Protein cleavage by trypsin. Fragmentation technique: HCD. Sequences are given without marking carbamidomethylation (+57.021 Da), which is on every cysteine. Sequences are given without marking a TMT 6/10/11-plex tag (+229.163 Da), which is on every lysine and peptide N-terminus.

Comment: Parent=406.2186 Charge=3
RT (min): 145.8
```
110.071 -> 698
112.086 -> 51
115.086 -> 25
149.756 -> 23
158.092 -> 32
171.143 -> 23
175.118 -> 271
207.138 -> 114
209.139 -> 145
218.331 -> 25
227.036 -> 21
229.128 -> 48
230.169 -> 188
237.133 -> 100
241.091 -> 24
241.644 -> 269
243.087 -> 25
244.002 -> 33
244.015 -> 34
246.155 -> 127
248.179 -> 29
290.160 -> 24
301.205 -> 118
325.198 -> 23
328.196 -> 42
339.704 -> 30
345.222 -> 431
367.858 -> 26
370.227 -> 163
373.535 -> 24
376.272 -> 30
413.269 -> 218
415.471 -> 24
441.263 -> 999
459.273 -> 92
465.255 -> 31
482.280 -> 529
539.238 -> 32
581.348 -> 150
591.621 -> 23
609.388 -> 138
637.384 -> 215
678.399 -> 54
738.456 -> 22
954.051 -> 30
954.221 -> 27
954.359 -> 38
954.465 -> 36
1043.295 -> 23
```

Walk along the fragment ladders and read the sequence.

Precursor neutral mass is 1215.634 Da (m/z 406.2186, charge state 3+).

Take water plus a proton (19.018) as the start and read the y series from the C-terminus:
y1 175.118: +156.100 = R
y2 246.155: +71.037 = A
y3 345.222: +99.067 = V
y4 482.280: +137.058 = H
y5 581.348: +99.068 = V
y6 678.399: +97.051 = P
Mass difference, last y ion to MH+: 538.24 = a stretch of undetermined residues

The b series is read from the N-terminus and starts from a proton (1.007):
b1 301.205: +300.198 = A with the terminal +229.16
b ion 539.238: +238.033 = a stretch of undetermined residues

So far the sequence reads A[238.033 Da]PVHVAR, with masses in place of the unread parts.

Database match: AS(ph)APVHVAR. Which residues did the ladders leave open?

The gap of 238.033 is S(ph)A, calculated 238.035.
The whole peptide comes to 1215.633 Da, against 1215.634 measured.

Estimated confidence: 99%
Assigned peaks:
mz,ion
110.071,immonium H
112.086,immonium R-NH3
158.092,y1-NH3
175.118,y1
209.139,int. VH-CO
229.128,y2-NH3
230.169,tag ion
237.133,int. VH
241.644,y4++
246.155,y2
301.205,b1
328.196,y3-NH3
339.704,y6++
345.222,y3
370.227,b2-H3PO4
441.263,b3-H3PO4
465.255,y4-NH3
482.280,y4
539.238,b3
581.348,y5
637.384,b5-H3PO4
678.399,y6